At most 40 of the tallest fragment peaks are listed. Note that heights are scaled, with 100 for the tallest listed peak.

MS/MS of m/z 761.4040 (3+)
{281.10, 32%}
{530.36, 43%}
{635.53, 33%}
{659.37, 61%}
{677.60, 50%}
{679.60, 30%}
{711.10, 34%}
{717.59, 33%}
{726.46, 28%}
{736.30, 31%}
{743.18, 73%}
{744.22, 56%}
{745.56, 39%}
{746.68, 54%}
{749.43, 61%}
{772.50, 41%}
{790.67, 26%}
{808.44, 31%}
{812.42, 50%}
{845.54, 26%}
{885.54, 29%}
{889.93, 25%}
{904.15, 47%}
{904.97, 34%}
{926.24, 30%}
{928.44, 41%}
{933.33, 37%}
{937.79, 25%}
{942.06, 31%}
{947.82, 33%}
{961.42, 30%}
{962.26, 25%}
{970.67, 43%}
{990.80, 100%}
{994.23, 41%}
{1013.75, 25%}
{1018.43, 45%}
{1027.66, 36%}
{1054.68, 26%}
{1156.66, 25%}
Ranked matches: {"NDLTDQQIVEIQLIENIQR": 0.99}
Modified residues: none
Formula: C97H164N28O35
Monoisotopic mass: 2281.1914 Da
Precursor error: -0.5 ppm
Share of listed intensity explained: 33%
Bond coverage: 10 of 18
Protein: Chromosome partitioning protein, ParB family (SAMN02745229_03291, A0A1M6C7C2)
Neutral mass: 2281.190 Da
Interpreted peaks: 530.36 y4, 659.37 y5, 772.50 y6, 885.54 y7, 1013.75 y8, 970.67 y16²⁺, 928.44 b8, 1156.66 b10, 635.53 b11²⁺, 812.42 b14²⁺, 990.80 b17²⁺, 1054.68 b18²⁺

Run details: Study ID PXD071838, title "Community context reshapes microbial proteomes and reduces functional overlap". Digestion of the proteins employed trypsin. Peptide fragmentation: CID. MS2 resolution: low (0.5 m/z tolerance).